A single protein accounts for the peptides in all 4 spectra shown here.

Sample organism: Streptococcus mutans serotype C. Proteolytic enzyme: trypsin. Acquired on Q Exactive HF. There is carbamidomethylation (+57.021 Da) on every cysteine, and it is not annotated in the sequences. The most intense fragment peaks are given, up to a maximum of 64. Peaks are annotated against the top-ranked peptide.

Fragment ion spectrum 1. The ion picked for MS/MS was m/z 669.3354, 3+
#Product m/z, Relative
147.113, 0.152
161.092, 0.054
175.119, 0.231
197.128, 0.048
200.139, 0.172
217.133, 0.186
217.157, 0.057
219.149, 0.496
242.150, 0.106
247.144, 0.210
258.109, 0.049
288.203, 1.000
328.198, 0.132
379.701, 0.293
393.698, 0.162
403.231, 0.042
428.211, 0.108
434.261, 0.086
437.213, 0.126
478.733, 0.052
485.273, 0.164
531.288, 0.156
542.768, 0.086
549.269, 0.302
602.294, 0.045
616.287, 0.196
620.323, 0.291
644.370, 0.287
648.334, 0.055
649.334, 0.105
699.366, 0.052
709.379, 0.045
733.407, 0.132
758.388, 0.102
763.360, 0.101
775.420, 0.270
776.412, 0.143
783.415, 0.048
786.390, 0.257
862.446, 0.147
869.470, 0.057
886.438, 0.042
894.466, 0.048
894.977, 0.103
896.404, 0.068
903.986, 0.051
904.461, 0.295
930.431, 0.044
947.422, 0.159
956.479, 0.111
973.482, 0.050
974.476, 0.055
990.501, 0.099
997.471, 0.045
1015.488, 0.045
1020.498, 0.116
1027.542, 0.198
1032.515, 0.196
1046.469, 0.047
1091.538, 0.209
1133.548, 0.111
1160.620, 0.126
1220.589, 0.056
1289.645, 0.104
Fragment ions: y1 at 175.119; b2-H2O at 197.128; int(LQ) at 242.150; int(QE) at 258.109; y2 at 288.203; y6-NH3++ at 379.701; b6++ at 393.698; y3 at 403.231; b7-H2O++ at 428.211; b7++ at 437.213; b8-H2O++ at 478.733; y4 at 531.288; b9-H2O++ at 542.768; y10-NH3++ at 602.294; b10++ at 616.287; y5 at 644.370; b5 at 649.334; y6-NH3 at 758.388; y6 at 775.420; b6 at 786.390; y7-H2O at 886.438; y7 at 904.461; b8 at 974.476; y8-NH3 at 1015.488; y8 at 1032.515; y9 at 1133.548; y10 at 1220.589
Ranking: {"LTDRYHSTQEMLQDLR": "90%"}
Likely co-fragmented peptide: AKQLFKEGLQEIGETSVK (3+, m/z 669.04): y1 at 147.113; b2 at 200.139; b3 at 328.198; y4 at 434.261; y6 at 620.323; y7 at 733.407; y8 at 862.446; y11 at 1160.620

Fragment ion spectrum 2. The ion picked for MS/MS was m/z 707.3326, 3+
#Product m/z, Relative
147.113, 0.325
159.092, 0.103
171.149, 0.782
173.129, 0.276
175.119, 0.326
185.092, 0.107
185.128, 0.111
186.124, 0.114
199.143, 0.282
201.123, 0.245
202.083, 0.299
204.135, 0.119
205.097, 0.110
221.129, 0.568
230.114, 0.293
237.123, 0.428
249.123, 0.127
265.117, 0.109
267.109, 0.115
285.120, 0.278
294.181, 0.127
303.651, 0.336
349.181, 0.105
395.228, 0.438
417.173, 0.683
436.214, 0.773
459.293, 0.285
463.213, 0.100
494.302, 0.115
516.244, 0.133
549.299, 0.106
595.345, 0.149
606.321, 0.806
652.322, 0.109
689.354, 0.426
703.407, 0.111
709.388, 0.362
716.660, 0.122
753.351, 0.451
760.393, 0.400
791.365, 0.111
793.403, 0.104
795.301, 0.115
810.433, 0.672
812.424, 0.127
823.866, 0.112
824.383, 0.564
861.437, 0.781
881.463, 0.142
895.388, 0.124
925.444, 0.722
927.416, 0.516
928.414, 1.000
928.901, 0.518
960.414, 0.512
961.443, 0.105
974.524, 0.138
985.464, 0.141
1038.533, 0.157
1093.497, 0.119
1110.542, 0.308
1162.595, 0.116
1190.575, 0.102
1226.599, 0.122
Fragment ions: y1 at 175.119; b2 at 202.083; b3-H2O at 285.120; y3 at 349.181; y4 at 436.214; y5 at 549.299; y6 at 606.321; y7-CH4SO at 689.354; y7 at 753.351; y8-CH4SO at 760.393; b7 at 795.301; y8 at 824.383; y9-CH4SO at 861.437; y9 at 925.444; y10-CH4SO at 974.524; y10 at 1038.533; y12 at 1226.599
Ranking: {"NSTYEEAVSTLTAM[Oxidation]GISSSR": "99%"}
Likely co-fragmented peptide: AASPGFDVTYDNATNTVTFK (3+, m/z 707.00): y1 at 147.113; b3 at 230.114; y2 at 294.181; y3 at 395.228; y5 at 595.345; y6 at 709.388; y7 at 810.433; y10 at 1110.542

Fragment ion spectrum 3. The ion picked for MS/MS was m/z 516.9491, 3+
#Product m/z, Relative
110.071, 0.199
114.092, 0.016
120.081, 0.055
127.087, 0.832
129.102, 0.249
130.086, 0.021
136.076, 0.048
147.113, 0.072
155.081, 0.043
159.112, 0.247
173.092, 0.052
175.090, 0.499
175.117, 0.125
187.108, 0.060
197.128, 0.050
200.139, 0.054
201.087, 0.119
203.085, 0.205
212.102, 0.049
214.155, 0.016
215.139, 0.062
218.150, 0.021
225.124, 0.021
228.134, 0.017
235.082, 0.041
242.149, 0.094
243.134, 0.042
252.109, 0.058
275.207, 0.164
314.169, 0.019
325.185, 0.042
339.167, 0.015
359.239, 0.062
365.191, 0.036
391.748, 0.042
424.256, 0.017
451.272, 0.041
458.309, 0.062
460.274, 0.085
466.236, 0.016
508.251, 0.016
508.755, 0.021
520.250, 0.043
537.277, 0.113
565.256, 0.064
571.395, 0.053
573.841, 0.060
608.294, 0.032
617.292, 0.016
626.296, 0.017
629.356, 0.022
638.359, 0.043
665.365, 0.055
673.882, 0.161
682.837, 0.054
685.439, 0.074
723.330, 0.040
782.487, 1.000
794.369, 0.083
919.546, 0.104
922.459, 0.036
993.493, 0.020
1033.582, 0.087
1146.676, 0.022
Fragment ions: immonium H at 110.071; int(AE-CO) at 173.092; a2 at 175.090; y1 at 175.117; int(LN-CO) at 200.139; int(AE) at 201.087; b2 at 203.085; int(PN) at 212.102; int(EL-CO) at 215.139; int(EL-H2O) at 225.124; int(LN) at 228.134; int(EL) at 243.134; int(NH) at 252.109; int(AEL) at 314.169; int(PNI) at 325.185; y3 at 359.239; int(LNH) at 365.191; y7++ at 391.748; int(PNIV) at 424.256; y4 at 458.309; y8++ at 460.274; y5 at 571.395; y10++ at 573.841; y11-H2O++ at 629.356; y11++ at 638.359; y12-NH3++ at 665.365; y12++ at 673.882; y6 at 685.439; y7 at 782.487; y8 at 919.546; y9 at 1033.582; y10 at 1146.676
Ranking: {"AMAELNHPNIVAIR": "99%"}
Likely co-fragmented peptide: SVLEEAKADGADFAK (3+, m/z 517.59): y1 at 147.113; b2 at 187.108; y2 at 218.150; y7 at 723.330; y8 at 794.369; y9 at 922.459; y10 at 993.493

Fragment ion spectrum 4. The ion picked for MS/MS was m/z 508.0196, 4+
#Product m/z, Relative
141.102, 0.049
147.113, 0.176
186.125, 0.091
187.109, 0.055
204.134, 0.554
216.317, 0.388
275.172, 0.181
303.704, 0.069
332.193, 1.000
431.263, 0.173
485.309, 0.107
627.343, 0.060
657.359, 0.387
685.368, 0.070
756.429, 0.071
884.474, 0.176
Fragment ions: y1 at 147.113; y2-H2O at 186.125; y2-NH3 at 187.109; y2 at 204.134; y3 at 275.172; y4 at 332.193; y5 at 431.263; b5 at 485.309; b7 at 657.359; b13++ at 685.368; b8 at 756.429; b9 at 884.474
Ranking: {"SGLKVGDVQKIEDDNVGAGK": "99%"}

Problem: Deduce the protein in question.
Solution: Serine/threonine-protein kinase StkP (pknB, A0AAX1K050).

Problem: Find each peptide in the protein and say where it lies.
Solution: AMAELNHPNIVAIR (64-77), LTDRYHSTQEMLQDLR (255-270), SGLKVGDVQKIEDDNVGAGK (390-409), NSTYEEAVSTLTAMGISSSR (513-532).

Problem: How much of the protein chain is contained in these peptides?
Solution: That is 70 of 616 residues, so 11%.